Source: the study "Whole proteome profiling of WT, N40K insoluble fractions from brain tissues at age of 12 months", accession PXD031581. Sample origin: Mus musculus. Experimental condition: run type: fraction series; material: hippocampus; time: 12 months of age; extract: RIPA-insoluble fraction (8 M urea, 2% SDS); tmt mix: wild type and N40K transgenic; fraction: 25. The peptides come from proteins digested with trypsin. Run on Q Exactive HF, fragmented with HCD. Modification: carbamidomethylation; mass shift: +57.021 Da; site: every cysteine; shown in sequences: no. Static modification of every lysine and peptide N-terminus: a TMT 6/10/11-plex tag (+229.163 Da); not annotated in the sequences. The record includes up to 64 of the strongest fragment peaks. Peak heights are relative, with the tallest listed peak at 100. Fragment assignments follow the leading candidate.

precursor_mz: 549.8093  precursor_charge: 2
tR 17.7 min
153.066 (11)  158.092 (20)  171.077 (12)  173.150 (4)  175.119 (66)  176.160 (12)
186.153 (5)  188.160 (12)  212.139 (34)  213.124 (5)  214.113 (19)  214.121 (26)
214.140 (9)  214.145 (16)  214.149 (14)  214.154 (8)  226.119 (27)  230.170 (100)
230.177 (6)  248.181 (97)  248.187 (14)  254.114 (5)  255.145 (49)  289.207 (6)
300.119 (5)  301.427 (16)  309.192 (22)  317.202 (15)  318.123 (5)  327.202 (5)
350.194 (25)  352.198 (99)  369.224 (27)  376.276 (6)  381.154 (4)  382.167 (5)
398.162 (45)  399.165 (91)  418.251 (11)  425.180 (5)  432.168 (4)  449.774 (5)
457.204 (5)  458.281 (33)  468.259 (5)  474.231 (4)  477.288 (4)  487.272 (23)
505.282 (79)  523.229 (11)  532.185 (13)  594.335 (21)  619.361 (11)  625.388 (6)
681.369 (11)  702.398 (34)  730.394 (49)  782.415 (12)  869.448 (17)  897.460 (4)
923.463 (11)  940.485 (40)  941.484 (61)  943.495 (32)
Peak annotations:
175.119 y1
369.224 y3
594.335 y5
681.369 y6
782.415 y7
317.202 b1
418.251 b2
505.282 b3
730.394 b5
158.092 y1-NH3
255.145 y2-NH3
352.198 y3-NH3
487.272 b3-H2O
289.207 a1
477.288 a3
702.398 a5
230.170 cleaved tag
Top hit: STSPQPPR - 99%
Mods: only the fixed ones
Theoretical neutral mass: 1097.6032 Da
Protein match: Transcription factor HIVEP2 (Hivep2, Q3UHF7)
Location: 1919-1926
Protein's organism: Mus musculus
Order taken from the database: P4-Q5